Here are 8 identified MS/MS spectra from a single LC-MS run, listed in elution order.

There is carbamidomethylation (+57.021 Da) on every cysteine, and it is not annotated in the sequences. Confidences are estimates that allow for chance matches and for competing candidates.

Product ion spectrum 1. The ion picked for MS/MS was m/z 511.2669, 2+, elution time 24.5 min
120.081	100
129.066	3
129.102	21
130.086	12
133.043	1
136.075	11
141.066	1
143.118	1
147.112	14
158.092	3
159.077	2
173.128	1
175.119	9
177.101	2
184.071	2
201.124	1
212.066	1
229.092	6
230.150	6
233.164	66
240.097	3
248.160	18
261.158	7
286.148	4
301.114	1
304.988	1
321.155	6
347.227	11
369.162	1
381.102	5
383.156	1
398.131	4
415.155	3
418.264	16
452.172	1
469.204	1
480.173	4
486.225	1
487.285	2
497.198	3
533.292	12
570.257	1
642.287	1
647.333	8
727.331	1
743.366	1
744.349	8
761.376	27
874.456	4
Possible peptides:
1. FINNN[+0.9840]AVTK, 98%
Fragment ions: 120.081 immonium F, 129.102 y1-H2O, 130.086 y1-NH3, 147.112 y1, 201.124 y4-NH3(2+), 229.092 internal-NN, 230.150 y2-H2O, 233.164 a2, 248.160 y2, 261.158 b2, 301.114 internal-NN[+0.9840]A, 347.227 y3, 415.155 internal-NNN[+0.9840]A, 418.264 y4, 533.292 y5, 647.333 y6, 743.366 y7-H2O, 744.349 y7-NH3, 761.376 y7, 874.456 y8

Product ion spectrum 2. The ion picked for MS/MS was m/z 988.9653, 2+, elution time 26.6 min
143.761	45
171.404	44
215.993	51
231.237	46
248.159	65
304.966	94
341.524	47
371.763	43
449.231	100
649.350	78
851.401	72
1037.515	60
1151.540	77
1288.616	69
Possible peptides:
1. QGSNSTLHNSVSDTVNSTK picked at isotope +1, 90%
Fragment ions: 248.159 y2, 449.231 y4, 649.350 y6, 851.401 y8, 1037.515 y10, 1151.540 y11, 1288.616 y12

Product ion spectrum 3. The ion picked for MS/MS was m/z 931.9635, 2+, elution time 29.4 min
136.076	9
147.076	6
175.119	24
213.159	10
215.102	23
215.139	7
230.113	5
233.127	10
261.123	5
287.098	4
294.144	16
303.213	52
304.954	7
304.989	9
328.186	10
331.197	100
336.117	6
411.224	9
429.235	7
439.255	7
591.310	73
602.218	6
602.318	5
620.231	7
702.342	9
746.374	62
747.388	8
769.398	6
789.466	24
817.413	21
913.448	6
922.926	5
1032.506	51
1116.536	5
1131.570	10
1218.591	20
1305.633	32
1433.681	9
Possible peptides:
1. VDLTQSSVTNAPSGSDKR picked at isotope +1, 99%
Fragment ions: 175.119 y1, 215.102 b2, 215.139 internal-LT, 230.113 internal-TQ, 303.213 y2, 328.186 b3, 411.224 b4-H2O, 429.235 b4, 746.374 y7, 817.413 y8, 913.448 b9-H2O, 1032.506 y10, 1116.536 b11, 1131.570 y11, 1218.591 y12, 1305.633 y13, 1433.681 y14

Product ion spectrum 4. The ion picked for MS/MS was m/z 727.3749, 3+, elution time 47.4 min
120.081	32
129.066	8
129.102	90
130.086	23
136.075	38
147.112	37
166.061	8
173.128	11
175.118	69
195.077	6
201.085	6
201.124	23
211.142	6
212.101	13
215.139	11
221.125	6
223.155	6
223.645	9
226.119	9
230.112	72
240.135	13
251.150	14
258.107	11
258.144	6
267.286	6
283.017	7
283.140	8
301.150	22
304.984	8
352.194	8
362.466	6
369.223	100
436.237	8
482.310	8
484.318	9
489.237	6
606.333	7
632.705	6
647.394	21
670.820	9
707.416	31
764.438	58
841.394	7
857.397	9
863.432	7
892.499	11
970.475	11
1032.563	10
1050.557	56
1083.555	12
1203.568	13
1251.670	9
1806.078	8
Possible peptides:
1. TQAAEEQVATVGTQGPQLPPR picked at isotope +2, 99%
Fragment ions: 173.128 internal-TV-CO, 175.118 y1, 201.085 internal-AE, 201.124 internal-TV, 211.142 internal-LP, 212.101 b2-H2O, 226.119 internal-PQ, 230.112 b2, 240.135 internal-TVG-H2O, 258.107 internal-EQ, 258.144 internal-TVG, 283.140 b3-H2O, 301.150 b3, 352.194 y3-NH3, 369.223 y3, 482.310 y4, 707.416 y6, 764.438 y7, 857.397 b8, 892.499 y8, 1032.563 y10-H2O, 1050.557 y10

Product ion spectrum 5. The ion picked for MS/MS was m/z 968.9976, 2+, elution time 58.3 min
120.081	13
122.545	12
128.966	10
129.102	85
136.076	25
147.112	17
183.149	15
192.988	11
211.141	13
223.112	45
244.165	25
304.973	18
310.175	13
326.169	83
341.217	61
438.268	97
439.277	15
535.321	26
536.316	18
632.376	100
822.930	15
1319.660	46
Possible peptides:
1. KYPLDPDTELMPPPPPK picked at isotope +2, 90%
Fragment ions: 129.102 y1-H2O, 136.076 immonium Y, 147.112 y1, 183.149 internal-PL-CO, 211.141 internal-PL, 244.165 y2, 326.169 internal-PLD, 341.217 y3, 438.268 y4, 535.321 y5, 632.376 y6

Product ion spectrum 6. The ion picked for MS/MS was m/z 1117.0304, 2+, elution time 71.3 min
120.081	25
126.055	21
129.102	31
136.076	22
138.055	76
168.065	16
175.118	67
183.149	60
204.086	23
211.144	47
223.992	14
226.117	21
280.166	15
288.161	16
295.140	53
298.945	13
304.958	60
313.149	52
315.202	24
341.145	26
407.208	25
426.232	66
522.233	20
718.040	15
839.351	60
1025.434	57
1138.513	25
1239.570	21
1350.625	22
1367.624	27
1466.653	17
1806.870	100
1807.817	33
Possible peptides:
1. LPSQPQDVQTLWSTEDMTR picked at isotope +1, 98%
Fragment ions: 175.118 y1, 183.149 a2, 211.144 b2, 226.117 internal-QP, 280.166 b3-H2O, 295.140 internal-PSQ-H2O, 313.149 internal-PSQ, 341.145 internal-PQD, 407.208 y3, 426.232 b4, 522.233 y4, 839.351 y7, 1025.434 y8, 1138.513 y9, 1239.570 y10, 1367.624 y11, 1807.817 b16-H2O

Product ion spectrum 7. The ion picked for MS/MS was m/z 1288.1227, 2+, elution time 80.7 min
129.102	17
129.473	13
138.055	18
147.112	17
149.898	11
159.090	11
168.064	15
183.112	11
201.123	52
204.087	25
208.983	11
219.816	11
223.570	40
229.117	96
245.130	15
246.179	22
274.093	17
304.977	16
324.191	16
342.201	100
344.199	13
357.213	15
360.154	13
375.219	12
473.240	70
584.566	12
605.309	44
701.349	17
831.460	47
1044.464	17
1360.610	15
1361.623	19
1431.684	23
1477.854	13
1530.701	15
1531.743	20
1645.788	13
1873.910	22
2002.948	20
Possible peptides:
1. EVLMVEVENVAHEDFQVTEEVK picked at isotope +2, 90%
Fragment ions: 129.102 y1-H2O, 147.112 y1, 201.123 a2, 229.117 b2, 245.130 internal-LM, 246.179 y2, 324.191 b3-H2O, 342.201 b3, 344.199 internal-VLM, 357.213 y3-H2O, 375.219 y3, 473.240 b4, 605.309 y5, 701.349 b6, 1360.610 y11, 1361.623 y11 iso1, 1431.684 y12

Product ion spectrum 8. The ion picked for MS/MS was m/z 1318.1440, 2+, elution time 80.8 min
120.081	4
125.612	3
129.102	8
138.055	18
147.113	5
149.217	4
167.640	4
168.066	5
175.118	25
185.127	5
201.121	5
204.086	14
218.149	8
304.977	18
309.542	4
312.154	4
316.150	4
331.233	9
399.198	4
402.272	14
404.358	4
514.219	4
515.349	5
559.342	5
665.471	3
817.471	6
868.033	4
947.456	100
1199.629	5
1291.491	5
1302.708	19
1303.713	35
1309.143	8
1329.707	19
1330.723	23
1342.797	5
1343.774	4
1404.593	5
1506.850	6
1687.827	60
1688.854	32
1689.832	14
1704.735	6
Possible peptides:
1. ESLSSDEQDHYLDALLSSQLALAK picked at isotope +2, 90%
Fragment ions: 129.102 y1-H2O, 147.113 y1, 201.121 y2-NH3, 218.149 y2, 312.154 b3-H2O, 331.233 y3, 402.272 y4, 515.349 y5, 817.471 y8, 1291.491 b11, 1342.797 y13, 1404.593 b12

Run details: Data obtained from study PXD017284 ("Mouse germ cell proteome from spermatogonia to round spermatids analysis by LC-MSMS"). The analysed material came from Mus musculus. Proteomic profiling of mouse male germ cells isolated at nine sub-stages of spermatogenesis, from spermatogonia through meiosis to round spermatids. Each sample's peptides were split into five high-pH fractions and each fraction was analysed three times. Experimental condition: material: male germ cells; fraction: fraction 2. The sample was digested using trypsin. Spectra were recorded on Q Exactive HF using HCD fragmentation.